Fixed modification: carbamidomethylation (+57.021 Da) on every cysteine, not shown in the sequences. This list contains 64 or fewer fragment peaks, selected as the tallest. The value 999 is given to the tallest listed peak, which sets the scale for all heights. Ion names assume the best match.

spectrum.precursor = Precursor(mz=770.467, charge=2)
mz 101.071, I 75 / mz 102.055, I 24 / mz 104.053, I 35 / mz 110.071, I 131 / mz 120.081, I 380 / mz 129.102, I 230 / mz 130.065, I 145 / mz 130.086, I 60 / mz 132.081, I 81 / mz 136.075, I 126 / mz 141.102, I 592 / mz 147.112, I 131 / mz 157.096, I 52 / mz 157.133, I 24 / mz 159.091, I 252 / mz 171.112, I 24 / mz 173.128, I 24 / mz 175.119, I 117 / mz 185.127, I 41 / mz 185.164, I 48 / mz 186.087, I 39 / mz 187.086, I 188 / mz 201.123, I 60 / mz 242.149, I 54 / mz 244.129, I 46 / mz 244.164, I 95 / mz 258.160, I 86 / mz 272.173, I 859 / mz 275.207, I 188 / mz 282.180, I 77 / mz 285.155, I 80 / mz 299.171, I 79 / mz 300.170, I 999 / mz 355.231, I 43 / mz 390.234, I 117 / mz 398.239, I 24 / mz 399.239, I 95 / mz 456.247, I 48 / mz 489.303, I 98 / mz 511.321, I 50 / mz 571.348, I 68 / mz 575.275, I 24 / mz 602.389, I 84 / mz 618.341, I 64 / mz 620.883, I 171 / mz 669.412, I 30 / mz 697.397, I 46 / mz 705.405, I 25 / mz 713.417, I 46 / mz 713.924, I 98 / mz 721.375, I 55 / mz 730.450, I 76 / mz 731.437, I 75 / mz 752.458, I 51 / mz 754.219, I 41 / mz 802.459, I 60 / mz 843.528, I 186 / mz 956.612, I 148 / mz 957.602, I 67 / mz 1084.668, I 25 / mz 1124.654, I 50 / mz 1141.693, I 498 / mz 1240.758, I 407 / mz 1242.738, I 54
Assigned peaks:
y1 +K: 147.112
y2 +K: 275.207
y3 +D: 390.234
y4 +V: 489.303
y5 +L: 602.389
y6 +Q: 730.450
y7 +L: 843.528
y8 +L: 956.612
y9 +Q: 1084.668
y10 +G: 1141.693
y10++: 571.348
y11 +V: 1240.758
y11++: 620.883
y12++ +W: 713.924
b2 +LW: 300.170
b3 +V: 399.239
b6 +GQL: 697.397
y1-H2O: 129.102
y1-NH3: 130.086
y6-NH3: 713.417
y12-NH3++: 705.405
a2: 272.173
internal VG: 157.096
internal GQ: 186.087
internal QL: 242.149
internal DK: 244.129
internal VGQ: 285.155
internal GQL: 299.171
internal QLL: 355.231
internal VGQL: 398.239
internal QLVD: 456.247
imm(Q): 101.071
imm(W): 159.091
Ranked matches:
* LWVGQLLQLVDKK [confident, 99%]
Elemental formula: C73H122N18O18
Monoisotopic mass: 1538.9184 Da
Bonds covered: 12 of 12
Protein: [F-actin]-monooxygenase MICAL1 (MICAL1, Q8TDZ2)
Organism: Homo sapiens
Order not shown by the fragments: none

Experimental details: The sample was prepared from Homo sapiens. Recorded for this sample: material: ejaculated spermatozoa. The proteins had been digested by trypsin. These are HCD spectra.